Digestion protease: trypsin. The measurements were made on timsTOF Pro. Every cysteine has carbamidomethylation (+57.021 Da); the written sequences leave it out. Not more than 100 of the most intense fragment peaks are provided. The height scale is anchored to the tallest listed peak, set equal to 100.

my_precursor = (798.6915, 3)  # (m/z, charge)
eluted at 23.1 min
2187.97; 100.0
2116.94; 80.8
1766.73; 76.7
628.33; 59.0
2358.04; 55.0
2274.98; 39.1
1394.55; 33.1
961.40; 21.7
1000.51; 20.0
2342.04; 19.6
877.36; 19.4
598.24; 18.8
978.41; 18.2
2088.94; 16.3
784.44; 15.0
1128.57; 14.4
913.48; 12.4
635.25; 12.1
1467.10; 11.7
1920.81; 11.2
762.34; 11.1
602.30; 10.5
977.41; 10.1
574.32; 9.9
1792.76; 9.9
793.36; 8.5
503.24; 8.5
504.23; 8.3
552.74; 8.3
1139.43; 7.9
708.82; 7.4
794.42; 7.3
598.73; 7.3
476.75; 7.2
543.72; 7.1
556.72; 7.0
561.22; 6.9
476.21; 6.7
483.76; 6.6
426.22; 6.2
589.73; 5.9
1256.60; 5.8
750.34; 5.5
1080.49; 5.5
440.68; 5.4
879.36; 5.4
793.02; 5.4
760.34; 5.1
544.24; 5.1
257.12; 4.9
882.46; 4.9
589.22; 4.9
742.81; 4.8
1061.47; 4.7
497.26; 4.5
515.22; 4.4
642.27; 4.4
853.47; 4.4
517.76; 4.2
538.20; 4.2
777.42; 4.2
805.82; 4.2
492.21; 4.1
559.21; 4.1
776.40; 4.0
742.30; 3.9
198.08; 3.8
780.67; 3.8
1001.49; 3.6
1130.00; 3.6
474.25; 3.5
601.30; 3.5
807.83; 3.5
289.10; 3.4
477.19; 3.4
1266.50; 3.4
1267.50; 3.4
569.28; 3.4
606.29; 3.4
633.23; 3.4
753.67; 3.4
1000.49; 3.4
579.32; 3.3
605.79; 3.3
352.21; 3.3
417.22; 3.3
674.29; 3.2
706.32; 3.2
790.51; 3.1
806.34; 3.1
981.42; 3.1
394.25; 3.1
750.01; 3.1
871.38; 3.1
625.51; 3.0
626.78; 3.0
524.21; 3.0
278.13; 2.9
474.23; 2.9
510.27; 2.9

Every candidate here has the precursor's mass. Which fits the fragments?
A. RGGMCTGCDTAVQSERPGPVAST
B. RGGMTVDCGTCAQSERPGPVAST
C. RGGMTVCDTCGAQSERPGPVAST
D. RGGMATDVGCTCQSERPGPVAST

(C)
Matched b and y ions stand at 15 for A, 20 for B, 24 for C and 15 for D.

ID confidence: 99%
Peak identities: 2187.97 b21, 2116.94 b20, 1766.73 b16, 628.33 y7, 2274.98 b22, 1394.55 b13, 961.40 b9-NH3, 1000.51 y10, 877.36 b8, 598.24 b11 2+, 978.41 b9, 2088.94 a20, 784.44 y8, 1128.57 y11, 913.48 y9, 1920.81 b18, 762.34 b7, 602.30 b6, 1792.76 y17, 793.36 parent-NH3 3+ isotope, 503.24 b5, 708.82 y14 2+, 561.22 b10-NH3 2+, 589.73 b11-NH3 2+, 1256.60 y13, 750.34 y15-H2O 2+, 793.02 parent-NH3 3+, 257.12 internal GAQ, 589.22 b11-H2O 2+, 805.82 b15 2+, 474.25 y5, 289.10 internal CGA, 1266.50 b12, 1267.50 b12 isotope, 278.13 y3